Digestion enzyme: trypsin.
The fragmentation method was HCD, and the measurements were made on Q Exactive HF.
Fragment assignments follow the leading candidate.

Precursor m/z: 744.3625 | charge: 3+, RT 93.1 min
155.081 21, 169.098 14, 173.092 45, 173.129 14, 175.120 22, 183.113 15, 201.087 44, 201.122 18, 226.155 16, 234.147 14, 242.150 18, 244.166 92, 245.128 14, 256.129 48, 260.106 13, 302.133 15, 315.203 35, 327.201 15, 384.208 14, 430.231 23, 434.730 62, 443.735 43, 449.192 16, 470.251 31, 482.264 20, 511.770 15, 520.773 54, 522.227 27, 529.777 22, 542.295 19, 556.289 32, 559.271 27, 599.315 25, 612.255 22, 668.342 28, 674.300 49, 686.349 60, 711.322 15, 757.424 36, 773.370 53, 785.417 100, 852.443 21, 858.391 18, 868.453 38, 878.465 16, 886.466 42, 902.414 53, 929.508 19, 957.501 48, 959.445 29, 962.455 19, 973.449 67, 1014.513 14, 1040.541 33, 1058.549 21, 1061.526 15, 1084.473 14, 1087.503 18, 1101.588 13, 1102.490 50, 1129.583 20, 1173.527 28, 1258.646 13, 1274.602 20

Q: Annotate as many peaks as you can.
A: 155.081 TA-H2O internal, 169.098 AP internal, 173.092 TA internal, 173.129 VT-CO internal, 183.113 VT-H2O internal, 201.087 AE internal, 201.122 VT internal, 226.155 y2-H2O, 244.166 y2, 302.133 TAE internal, 315.203 y3, 384.208 b7-H2O++, 430.231 y4, 434.730 b8-H2O++, 443.735 b8++, 470.251 b9-H2O++, 520.773 b10-H2O++, 529.777 b10++, 556.289 b11-H2O++, 559.271 y5, 599.315 b5, 668.342 b6-H2O, 674.300 y6, 686.349 b6, 757.424 a7, 773.370 y7, 785.417 b7, 868.453 b8-H2O, 886.466 b8, 902.414 y8, 929.508 a9, 957.501 b9, 973.449 y9, 1040.541 b10-H2O, 1058.549 b10, 1084.473 y10-H2O, 1101.588 a11, 1102.490 y10, 1129.583 b11, 1173.527 y11

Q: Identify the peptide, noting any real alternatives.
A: RLAEESVTATAEAEVDEDAPK
Confidence: 99%